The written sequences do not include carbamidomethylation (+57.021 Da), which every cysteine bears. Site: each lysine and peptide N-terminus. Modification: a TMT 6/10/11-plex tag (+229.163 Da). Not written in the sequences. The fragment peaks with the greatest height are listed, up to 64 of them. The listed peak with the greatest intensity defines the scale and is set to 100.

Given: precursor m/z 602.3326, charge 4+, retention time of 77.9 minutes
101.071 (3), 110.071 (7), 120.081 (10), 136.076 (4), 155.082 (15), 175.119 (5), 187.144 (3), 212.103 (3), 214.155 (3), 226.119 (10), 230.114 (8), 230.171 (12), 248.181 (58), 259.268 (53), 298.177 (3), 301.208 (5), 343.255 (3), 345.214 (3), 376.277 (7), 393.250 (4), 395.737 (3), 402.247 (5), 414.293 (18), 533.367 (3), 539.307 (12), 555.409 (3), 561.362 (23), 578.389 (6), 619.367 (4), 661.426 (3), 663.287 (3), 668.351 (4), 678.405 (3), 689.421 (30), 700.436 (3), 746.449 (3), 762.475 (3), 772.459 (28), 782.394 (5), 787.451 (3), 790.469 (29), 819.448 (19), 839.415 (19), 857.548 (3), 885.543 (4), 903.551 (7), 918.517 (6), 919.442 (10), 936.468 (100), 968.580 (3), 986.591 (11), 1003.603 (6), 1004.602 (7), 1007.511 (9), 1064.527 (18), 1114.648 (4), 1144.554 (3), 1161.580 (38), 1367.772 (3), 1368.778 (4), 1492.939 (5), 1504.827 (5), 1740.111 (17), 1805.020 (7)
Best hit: ALFQTLTQLPGAPGNEHQVR
Confidence: 99%
Mods: only the fixed ones
Elemental formula: C104[13C]4H173N30[15N]O31
Calculated monoisotopic mass: 2405.3018 Da
Mass error: -0.2 ppm
Backbone bonds with an ion: 17 of 19
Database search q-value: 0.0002
Species: Bacillus subtilis
Observed mass: 2405.301 Da
Residues the ladder does not order: Q8-L9, Q18-V19
Peak assignments: 101.071: imm(Q) | 110.071: imm(H) | 120.081: imm(F) | 155.082: internal PG | 175.119: y1 | 212.103: internal QT-H2O | 226.119: internal PGA | 230.114: internal QT | 230.171: tag ion | 301.208: b1 | 402.247: y3 | 414.293: b2 | 533.367: a3 | 539.307: y4 | 561.362: b3 | 661.426: a4 | 663.287: internal PGNEHQ | 668.351: y5 | 689.421: b4 | 762.475: a5 | 772.459: b5-H2O | 782.394: y6 | 790.469: b5 | 839.415: y7 | 885.543: b6-H2O | 903.551: b6 | 919.442: y8-NH3 | 936.468: y8 | 986.591: b7-H2O | 1004.602: b7 | 1007.511: y9 | 1064.527: y10 | 1114.648: b8-H2O | 1144.554: y11-NH3 | 1161.580: y11

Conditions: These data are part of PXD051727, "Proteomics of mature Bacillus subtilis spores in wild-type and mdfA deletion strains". Taxon: Bacillus subtilis PY79. Sample conditions: strain: PY79; material: mature spores; extract: high pH reversed-phase peptide fraction; fraction: 8. The peptides come from proteins digested with trypsin. MS instrument: Orbitrap Fusion.